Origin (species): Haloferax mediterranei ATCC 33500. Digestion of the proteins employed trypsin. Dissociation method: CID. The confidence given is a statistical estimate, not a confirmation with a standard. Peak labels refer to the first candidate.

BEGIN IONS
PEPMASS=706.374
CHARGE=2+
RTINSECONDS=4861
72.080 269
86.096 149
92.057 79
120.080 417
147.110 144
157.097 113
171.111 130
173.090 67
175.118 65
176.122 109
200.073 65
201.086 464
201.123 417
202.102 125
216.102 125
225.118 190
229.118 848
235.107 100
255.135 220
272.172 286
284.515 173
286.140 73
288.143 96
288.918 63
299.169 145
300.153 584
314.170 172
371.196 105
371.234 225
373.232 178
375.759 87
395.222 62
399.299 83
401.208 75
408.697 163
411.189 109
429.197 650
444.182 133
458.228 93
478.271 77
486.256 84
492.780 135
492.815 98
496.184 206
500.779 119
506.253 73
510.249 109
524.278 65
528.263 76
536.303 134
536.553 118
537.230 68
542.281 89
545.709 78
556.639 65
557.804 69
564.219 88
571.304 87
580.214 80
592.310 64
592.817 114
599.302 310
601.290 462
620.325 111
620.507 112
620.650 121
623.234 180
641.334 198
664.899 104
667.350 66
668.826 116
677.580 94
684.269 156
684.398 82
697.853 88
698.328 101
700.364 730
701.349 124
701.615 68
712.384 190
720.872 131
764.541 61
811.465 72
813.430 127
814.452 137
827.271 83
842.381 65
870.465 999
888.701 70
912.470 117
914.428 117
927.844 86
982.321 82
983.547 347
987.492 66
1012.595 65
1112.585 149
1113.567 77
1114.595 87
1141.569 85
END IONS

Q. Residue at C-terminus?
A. Arginine (R).

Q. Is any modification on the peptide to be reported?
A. Nope.

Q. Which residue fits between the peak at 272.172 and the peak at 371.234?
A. The residue matching the gap of 99.062 is valine (V), residue mass 99.068.

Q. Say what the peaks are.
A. 72.08 = immonium V, 86.10 = immonium L/I, 171.11 = internal LG, 173.09 = internal AE-CO, 175.12 = y1, 201.09 = internal AE, 201.12 = a2, 229.12 = b2, 272.17 = y2, 300.15 = b3, 314.17 = internal LAE, 371.23 = y3, 411.19 = b4-H2O, 429.20 = b4, 524.28 = b5-H2O, 542.28 = b5, 571.30 = a6, 592.31 = y11 2+, 599.30 = b6, 601.29 = y5, 697.85 = precursor-NH3 2+, 700.36 = y6, 712.38 = b7, 811.47 = b8, 870.47 = y8, 983.55 = y9, 1112.59 = y10

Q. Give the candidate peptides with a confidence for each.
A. DLAELGLVDDVPR
ID confidence: almost certain, 99%
Other candidates: none close

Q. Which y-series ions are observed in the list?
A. y1, y2, y3, y5, y6, y8, y9, y10 and y11.

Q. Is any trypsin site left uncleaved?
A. No, none.